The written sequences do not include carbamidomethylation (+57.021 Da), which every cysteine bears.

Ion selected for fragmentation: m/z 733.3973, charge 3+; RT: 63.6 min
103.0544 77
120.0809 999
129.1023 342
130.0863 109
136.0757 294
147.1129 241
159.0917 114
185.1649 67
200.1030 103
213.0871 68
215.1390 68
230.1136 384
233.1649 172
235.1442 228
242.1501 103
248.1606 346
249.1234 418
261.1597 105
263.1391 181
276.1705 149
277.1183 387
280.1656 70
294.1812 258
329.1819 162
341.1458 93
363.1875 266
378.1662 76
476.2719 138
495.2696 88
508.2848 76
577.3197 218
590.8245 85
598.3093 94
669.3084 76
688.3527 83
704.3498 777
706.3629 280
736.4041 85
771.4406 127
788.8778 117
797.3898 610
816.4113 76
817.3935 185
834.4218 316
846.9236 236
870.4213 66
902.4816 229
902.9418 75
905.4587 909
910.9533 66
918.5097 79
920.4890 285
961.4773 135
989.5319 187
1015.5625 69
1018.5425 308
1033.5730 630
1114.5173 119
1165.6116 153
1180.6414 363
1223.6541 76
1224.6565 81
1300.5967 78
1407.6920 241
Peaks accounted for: 147.11 = y1, 248.16 = y2, 363.19 = y3, 476.27 = y4, 577.32 = y5, 706.36 = y6, 834.42 = y7, 905.46 = y8, 1018.54 = y9, 1165.61 = y10, 263.14 = b2, 736.40 = b6, 920.49 = b8, 1033.57 = b9, 1180.64 = b10, 590.82 = b10²⁺, 918.51 = b16²⁺, 129.10 = y1-H2O, 130.09 = y1-NH3, 688.35 = y6-H2O, 816.41 = y7-H2O, 817.39 = y7-NH3, 902.48 = b8-H2O, 1015.56 = b9-H2O, 508.28 = b9-H2O²⁺, 235.14 = a2, 200.10 = int AQ, 215.14 = int TI, 233.16 = int IF-CO, 261.16 = int IF, 276.17 = int FK, 120.08 = immonium F, 136.08 = immonium Y
Likeliest peptide: VYFKPTPSIFIAQETIDTK
How sure: firm
Other contenders: none found
Mods: none
Error: +1.4 ppm
Bonds covered: 13 of 18
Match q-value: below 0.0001
Protein match: Chorismate synthase (aroC, A0AA86E0H7)
Location: 287-305
Measured neutral mass: 2197.170 Da
Order taken from the database: V1-Y2, F3-T6, P7-S8

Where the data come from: The study's record names Sulfurospirillum multivorans and Sulfurospirillum cavolei NBRC 109482. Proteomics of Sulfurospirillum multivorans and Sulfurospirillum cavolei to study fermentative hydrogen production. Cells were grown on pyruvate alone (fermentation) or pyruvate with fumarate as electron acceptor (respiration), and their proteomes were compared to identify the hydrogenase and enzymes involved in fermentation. Recorded for this sample: material: cells; extract: crude extract, short SDS gel cleanup. Digested with trypsin. Acquisition details: instrument Orbitrap Fusion, fragmentation HCD.